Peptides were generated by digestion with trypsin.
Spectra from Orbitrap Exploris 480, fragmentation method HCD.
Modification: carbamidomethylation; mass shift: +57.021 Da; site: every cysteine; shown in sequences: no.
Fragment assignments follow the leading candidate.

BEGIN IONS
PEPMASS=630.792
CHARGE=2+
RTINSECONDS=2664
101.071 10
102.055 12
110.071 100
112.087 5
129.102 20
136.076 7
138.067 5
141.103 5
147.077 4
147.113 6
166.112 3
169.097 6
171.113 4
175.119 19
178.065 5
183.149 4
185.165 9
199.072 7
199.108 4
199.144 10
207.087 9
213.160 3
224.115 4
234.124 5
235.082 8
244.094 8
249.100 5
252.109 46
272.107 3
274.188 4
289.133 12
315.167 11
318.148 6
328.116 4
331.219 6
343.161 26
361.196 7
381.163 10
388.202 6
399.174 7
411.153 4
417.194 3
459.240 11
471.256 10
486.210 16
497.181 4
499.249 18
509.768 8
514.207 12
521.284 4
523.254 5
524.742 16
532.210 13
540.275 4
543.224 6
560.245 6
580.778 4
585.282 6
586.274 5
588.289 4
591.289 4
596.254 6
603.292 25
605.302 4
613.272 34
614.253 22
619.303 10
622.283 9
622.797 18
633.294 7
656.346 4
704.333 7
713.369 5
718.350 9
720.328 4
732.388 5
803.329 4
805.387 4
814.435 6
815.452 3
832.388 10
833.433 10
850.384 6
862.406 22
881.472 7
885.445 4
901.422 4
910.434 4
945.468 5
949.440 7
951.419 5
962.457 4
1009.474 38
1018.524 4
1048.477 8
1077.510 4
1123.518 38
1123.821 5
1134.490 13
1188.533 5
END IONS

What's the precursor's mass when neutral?
Using (m/z − 1.00728) × 2, the mass is 1259.569 Da.

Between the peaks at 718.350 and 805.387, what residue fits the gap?
The gap equals 87.037 and corresponds to serine (S), which has a residue mass of 87.032.

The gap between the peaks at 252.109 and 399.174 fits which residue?
The distance between the peaks is 147.065, which fits the residue mass of phenylalanine (F), 147.068.

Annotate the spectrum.
y(6) = 718.35, y(7) = 805.39, y(8) = 862.41, y(9) = 1009.47, y(10) = 1123.52, b(2) = 252.11, b(3) = 399.17, b(5) = 543.22, y(5)-H2O = 603.29, b(2)-NH3 = 235.08, b(3)-H2O = 381.16, a(2) = 224.12, prec-NH3^2 = 622.28, Imm-E = 102.06, Imm-H = 110.07, Imm-R-NH3 = 112.09, Imm-Y = 136.08

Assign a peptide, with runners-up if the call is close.
HNFGSPRPEGY
Posterior probability: 0.99

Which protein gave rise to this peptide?
Acetyl-coenzyme A carboxylase carboxyl transferase subunit alpha (accA, Q1MB43, Rhizobium johnstonii), residues 127 to 137; the same sequence is also encoded elsewhere (other genes: 1).

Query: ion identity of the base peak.
m/z 110.071 is assigned as Imm-H, that is, the immonium ion of histidine.

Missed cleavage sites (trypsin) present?
Missed cleavages: none.